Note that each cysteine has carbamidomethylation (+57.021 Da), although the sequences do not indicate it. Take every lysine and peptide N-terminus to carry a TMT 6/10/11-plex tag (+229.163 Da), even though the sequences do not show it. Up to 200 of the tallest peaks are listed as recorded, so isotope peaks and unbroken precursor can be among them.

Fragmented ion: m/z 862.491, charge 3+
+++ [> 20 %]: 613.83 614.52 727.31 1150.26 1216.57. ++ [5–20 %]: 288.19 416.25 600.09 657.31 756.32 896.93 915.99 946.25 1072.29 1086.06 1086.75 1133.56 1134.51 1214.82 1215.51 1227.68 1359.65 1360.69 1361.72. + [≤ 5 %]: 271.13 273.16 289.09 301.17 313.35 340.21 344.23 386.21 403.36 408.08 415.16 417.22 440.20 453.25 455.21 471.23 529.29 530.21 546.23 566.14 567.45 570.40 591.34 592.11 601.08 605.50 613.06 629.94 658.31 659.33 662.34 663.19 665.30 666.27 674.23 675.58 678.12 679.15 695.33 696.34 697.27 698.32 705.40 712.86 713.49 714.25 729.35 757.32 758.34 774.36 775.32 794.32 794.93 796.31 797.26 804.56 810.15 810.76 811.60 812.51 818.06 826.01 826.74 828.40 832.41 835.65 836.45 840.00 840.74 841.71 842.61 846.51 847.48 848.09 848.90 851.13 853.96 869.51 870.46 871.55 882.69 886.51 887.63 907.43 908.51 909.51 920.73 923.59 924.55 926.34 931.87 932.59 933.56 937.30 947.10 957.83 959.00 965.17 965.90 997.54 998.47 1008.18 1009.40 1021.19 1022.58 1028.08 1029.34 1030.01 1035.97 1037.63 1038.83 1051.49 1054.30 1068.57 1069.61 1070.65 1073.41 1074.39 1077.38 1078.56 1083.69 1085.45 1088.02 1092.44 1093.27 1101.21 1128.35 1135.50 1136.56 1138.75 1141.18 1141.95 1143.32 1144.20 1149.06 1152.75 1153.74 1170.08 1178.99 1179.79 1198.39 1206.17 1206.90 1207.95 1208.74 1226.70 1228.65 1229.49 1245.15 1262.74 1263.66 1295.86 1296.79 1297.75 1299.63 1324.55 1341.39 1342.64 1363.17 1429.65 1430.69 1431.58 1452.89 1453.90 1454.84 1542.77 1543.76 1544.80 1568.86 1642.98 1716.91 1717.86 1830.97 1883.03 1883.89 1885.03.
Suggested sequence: ADLQVLKPEPELVYEDLR
Certainty: near certain
Also possible: none found
Modified residues: only the fixed ones
Formula: C112[13C]8H195N25[15N]2O35
From protein: Polymeric immunoglobulin receptor (PIGR, P01833)
Organism: Homo sapiens
Cleavage: one end was not made by the enzyme
Residues whose order the peaks leave open: L3-Q4, P8-E9, P10-E11, L17-R18
Ions assigned:
ion	m/z
y2	288.19
b2	416.25
b2 M+1	417.22
b7^2	613.83
b4	657.31
b4 M+1	658.31
b9^2	727.31
b5	756.32
b5 M+1	757.32
b11^2	840.00
b6	869.51
b6 M+1	870.46
b12^2	896.93
y7	907.43
y7 M+1	908.51
y13^2	915.99
b13^2	946.25
b14^2	1028.08
y16^2	1086.06
b15^2	1092.44
y9	1133.56
y17-17^2 or y17-18^2	1134.51
y17^2	1143.32
b7	1226.70
y11	1359.65
y11 M+1	1360.69

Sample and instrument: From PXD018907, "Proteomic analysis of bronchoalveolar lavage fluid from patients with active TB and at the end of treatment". Material from Homo sapiens was analysed. Conditions of this sample: material: bronchoalveolar lavage fluid supernatant; mixed groups: active TB pretreatment and end of treatment in one TMT set; extract: albumin and IgG depleted, C18 StageTip fractionated peptides; fraction: fraction 3. Digestion: trypsin. For these measurements the instrument was Orbitrap Fusion Lumos and fragmentation was done by CID. Fragment m/z values are accurate only to about 0.5.